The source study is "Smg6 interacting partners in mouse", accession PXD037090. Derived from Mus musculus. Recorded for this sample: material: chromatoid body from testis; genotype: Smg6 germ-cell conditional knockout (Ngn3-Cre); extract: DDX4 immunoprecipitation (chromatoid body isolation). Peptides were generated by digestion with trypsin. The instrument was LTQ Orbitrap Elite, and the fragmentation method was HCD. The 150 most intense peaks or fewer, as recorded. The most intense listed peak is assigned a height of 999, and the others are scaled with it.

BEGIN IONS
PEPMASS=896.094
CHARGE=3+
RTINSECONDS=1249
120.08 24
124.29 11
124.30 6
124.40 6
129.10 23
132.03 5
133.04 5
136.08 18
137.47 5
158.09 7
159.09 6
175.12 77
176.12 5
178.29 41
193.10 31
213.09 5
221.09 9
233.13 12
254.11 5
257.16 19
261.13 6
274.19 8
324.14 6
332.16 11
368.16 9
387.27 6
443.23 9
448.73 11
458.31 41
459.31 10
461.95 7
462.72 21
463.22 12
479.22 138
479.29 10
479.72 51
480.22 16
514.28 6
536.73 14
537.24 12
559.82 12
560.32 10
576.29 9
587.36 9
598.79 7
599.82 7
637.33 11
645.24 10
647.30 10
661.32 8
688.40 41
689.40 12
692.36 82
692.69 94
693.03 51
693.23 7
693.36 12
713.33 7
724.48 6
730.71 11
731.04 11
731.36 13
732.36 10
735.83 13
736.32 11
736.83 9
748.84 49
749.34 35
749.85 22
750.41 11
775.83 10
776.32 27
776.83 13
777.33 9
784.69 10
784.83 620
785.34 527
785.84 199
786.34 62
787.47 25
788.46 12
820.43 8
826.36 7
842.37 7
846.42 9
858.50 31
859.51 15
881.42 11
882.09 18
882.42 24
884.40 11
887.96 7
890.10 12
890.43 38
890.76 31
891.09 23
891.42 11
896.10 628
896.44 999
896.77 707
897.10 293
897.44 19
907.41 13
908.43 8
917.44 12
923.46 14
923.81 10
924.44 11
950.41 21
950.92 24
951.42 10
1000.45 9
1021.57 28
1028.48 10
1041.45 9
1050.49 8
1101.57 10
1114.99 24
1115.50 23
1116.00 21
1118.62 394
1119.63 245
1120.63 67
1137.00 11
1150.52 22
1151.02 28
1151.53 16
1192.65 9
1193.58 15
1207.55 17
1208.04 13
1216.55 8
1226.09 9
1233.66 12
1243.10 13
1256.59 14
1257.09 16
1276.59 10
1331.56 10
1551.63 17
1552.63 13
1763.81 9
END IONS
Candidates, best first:
* GYFEDRRPSANC[Carbamidomethyl]DPYAVTEAIVR (very high, 99%)
PTMs: carbamidomethylation on C12 | Chemical formula: C116H176N34O38S | Share of listed intensity explained: 68% | Bond coverage: 15 of 22 | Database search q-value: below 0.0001 | Neutral mass: 2685.260 Da | Stretches of unproven order: G1-Y2, E4-R7, P8-N11
Labelled peaks: 175.12 y1, 274.19 y2, 387.27 y3, 458.31 y4, 587.36 y5, 688.40 y6, 787.47 y7, 858.50 y8, 1021.57 y9, 1118.62 y10, 559.82 y10^2+, 1233.66 y11, 221.09 b2, 368.16 b3, 924.44 b7, 462.72 b7^2+, 647.30 b11^2+, 784.83 b13^2+, 950.41 b16^2+, 1114.99 b19^2+, 1150.52 b20^2+, 1256.59 b22^2+, 158.09 y1-NH3, 257.16 y2-NH3, 907.41 b7-NH3, 1276.59 b11-NH3, 1551.63 b13-NH3, 775.83 b13-H2O^2+, 776.32 b13-NH3^2+, 1041.45 b18-H2O^2+, 193.10 a2, 896.44 a7, 890.10 p-H2O^3+, 890.43 p-NH3^3+, 896.10 p^3+, 213.09 internal-DP, 233.13 internal-PY-CO, 261.13 internal-PY, 332.16 internal-PYA, 645.24 internal-PSANC[Carbamidomethyl]D, 661.32 internal-PYAVTE, 120.08 imm. F, 133.04 imm. C(cam), 136.08 imm. Y, 176.12 y1 iso1, 459.31 y4 iso1, 463.22 b7^2+ iso1, 560.32 y10^2+ iso1, 689.40 y6 iso1, 776.83 b13-NH3^2+ iso1, 777.33 b13-NH3^2+ iso2, 785.34 b13^2+ iso1, 785.84 b13^2+ iso2, 786.34 b13^2+ iso3, 859.51 y8 iso1, 890.76 p-NH3^3+ iso1, 891.09 p-NH3^3+ iso2, 891.42 p-NH3^3+ iso3, 897.44 a7 iso1, 950.92 b16^2+ iso1, 951.42 b16^2+ iso2, 1119.63 y10 iso1, 1120.63 y10 iso2, 1151.02 b20^2+ iso1, 1257.09 b22^2+ iso1, 1552.63 b13-NH3 iso1